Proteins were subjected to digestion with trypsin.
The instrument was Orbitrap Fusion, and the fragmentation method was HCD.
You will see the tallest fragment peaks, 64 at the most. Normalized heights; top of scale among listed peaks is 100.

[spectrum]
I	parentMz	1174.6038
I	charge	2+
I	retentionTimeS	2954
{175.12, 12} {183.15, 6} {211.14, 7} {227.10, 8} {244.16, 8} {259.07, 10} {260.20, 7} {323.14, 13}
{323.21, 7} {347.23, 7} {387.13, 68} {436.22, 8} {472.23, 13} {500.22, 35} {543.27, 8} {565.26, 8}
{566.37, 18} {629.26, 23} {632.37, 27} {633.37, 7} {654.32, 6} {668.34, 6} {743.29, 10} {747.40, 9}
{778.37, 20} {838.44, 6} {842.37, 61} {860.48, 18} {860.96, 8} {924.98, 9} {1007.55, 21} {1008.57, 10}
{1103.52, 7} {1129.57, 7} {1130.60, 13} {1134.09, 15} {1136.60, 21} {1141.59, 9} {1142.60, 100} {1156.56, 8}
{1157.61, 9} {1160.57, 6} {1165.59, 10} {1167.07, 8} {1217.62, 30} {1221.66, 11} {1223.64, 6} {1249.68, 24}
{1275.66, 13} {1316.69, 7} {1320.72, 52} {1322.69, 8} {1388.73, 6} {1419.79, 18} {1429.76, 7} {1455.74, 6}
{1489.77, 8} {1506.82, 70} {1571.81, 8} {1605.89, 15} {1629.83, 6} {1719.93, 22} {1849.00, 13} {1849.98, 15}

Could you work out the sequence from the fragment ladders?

For precursor m/z 1174.6038 and charge 2+: neutral mass 2347.193 Da.

y ions, from the C-terminus, starting at water plus a proton (19.018):
y2 260.20: +241.18 = a gap that may be K + L/I (this step gives no order)
y3 347.23: +87.03 = S
y5 632.37: +285.14 = a gap that may be E + R, or V + W (this step gives no order)
y6 747.40: +115.03 = D
y7 860.48: +113.08 = L/I
y8 1007.55: +147.07 = F
y9 1136.60: +129.05 = E
y10 1249.68: +113.08 = L/I
y11 1320.72: +71.04 = A
y12 1419.79: +99.07 = V
y13 1506.82: +87.03 = S
y14 1605.89: +99.07 = V
y15 1719.93: +114.04 = N
From the last y ion up to MH+: 628.27 = a stretch of undetermined residues

Stepping through the b ions from the N-terminus, beginning from a proton (1.007):
b? 259.07: +258.06 = a stretch of undetermined residues
b? 387.13: +128.06 = Q
b? 500.22: +113.09 = L/I
b? 629.26: +129.04 = E
b? 743.29: +114.03 = N
b? 842.37: +99.08 = V

These singly charged ions give only part of the sequence: <258.06>QLENVSVALEFLD<285.14>S<241.18>. Each L may be isoleucine.

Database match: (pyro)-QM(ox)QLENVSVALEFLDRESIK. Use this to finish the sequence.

258.06: (pyro)-QM(ox), 258.067 by calculation
285.14: RE, 285.144 by calculation
241.18: IK, 241.179 by calculation
Calculated mass 2347.173 Da; observed 2347.193 Da.

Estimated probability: 0.99
Ion assignments: b2 = 259.07, y2 = 260.20, b3-CH4SO = 323.14, y3 = 347.23, b3 = 387.13, b4-CH4SO = 436.22, b4 = 500.22, b5 = 629.26, y5 = 632.37, b6 = 743.29, y6 = 747.40, b7-CH4SO = 778.37, b7 = 842.37, y7 = 860.48, y16²⁺ = 924.98, y8 = 1007.55, y9 = 1136.60, prec-H2O²⁺ = 1165.59, y10 = 1249.68, y11 = 1320.72, y12 = 1419.79, y13-NH3 = 1489.77, y13 = 1506.82, y14 = 1605.89, y15 = 1719.93, y16 = 1849.00